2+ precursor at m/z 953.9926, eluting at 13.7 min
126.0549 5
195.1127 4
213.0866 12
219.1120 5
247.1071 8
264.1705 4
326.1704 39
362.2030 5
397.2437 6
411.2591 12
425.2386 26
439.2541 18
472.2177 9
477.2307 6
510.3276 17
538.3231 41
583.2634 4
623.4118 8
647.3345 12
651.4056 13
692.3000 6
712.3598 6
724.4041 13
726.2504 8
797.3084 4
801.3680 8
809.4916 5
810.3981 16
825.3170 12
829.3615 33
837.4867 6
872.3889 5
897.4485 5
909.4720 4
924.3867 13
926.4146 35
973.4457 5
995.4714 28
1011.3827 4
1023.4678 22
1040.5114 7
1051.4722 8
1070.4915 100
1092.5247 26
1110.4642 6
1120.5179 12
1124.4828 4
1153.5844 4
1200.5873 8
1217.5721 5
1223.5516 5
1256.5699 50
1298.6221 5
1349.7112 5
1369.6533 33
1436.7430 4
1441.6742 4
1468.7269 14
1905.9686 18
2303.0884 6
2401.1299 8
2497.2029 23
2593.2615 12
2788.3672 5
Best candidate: IPDIVLWPTC[+57.0215]HDDVVK
Confidence: high
Other candidates: none in contention
Elemental formula: C87H135N21O25S
Monoisotopic mass: 1905.9659 Da
Precursor mass error: +2.5 ppm
Intensity explained: 49%
Bonds covered: 9 of 15
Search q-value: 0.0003
Measured neutral mass: 1905.971 Da
Annotation: y6 at 712.3598; y7 at 872.3889; y8 at 973.4457; y9 at 1070.4915; y10 at 1256.5699; y11 at 1369.6533; y12 at 1468.7269; y15^2 at 897.4485; b3 at 326.1704; b4 at 439.2541; b5 at 538.3231; b6 at 651.4056; b7 at 837.4867; a4 at 411.2591; a5 at 510.3276; a6 at 623.4118; a7 at 809.4916; internal PDIV at 425.2386; internal PDIVLW at 724.4041; internal PTC[+57.0215]HDD at 726.2504

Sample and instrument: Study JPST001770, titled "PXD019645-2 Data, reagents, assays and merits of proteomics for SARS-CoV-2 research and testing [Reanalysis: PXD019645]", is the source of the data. The peptides come from proteins digested with trypsin. The measurements were made on Orbitrap Fusion Lumos.